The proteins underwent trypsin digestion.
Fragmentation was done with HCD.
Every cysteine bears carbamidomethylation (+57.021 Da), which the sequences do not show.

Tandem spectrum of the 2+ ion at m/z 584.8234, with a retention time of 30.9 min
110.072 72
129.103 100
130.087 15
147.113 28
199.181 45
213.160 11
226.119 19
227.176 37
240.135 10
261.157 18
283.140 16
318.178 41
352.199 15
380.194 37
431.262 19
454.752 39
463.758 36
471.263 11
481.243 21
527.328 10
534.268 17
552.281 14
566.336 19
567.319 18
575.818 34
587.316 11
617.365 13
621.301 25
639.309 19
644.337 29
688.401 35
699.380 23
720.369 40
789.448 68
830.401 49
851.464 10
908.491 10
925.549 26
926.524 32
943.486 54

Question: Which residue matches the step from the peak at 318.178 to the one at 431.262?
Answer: Peak-to-peak difference 113.084; matches leucine or isoleucine (L/I), residue mass 113.084.

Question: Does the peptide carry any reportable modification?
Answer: Yes, it is modified: acetylation on the N-terminus.

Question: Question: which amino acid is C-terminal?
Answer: K (lysine).

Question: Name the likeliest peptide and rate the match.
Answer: [Acetyl]-SLHTASVIGNK
Assignment confidence: high

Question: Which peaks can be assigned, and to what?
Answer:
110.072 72 H immonium
129.103 100 y1-H2O
130.087 15 y1-NH3
147.113 28 y1
199.181 45 unassigned
213.160 11 internal-VI
226.119 19 unassigned
227.176 37 unassigned
240.135 10 unassigned
261.157 18 y2
283.140 16 unassigned
318.178 41 y3
352.199 15 a3
380.194 37 b3
431.262 19 y4
454.752 39 unassigned
463.758 36 y9++
471.263 11 unassigned
481.243 21 b4
527.328 10 unassigned
534.268 17 b5-H2O
552.281 14 b5
566.336 19 unassigned
567.319 18 unassigned
575.818 34 prec-H2O++
587.316 11 unassigned
617.365 13 y6
621.301 25 b6-H2O
639.309 19 b6
644.337 29 unassigned
688.401 35 y7
699.380 23 unassigned
720.369 40 b7-H2O
789.448 68 y8
830.401 49 unassigned
851.464 10 b8
908.491 10 b9
925.549 26 unassigned
926.524 32 unassigned
943.486 54 unassigned

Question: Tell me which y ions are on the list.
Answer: y1, y2, y3, y4, y6, y7, y8 and y9.

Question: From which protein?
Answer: Host cell factor 2 (HCFC2, Q9Y5Z7), residues 246 to 256.

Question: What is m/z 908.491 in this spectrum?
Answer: m/z 908.491, ion b9, the first 9 residues (SLHTASVIG), charge 1+.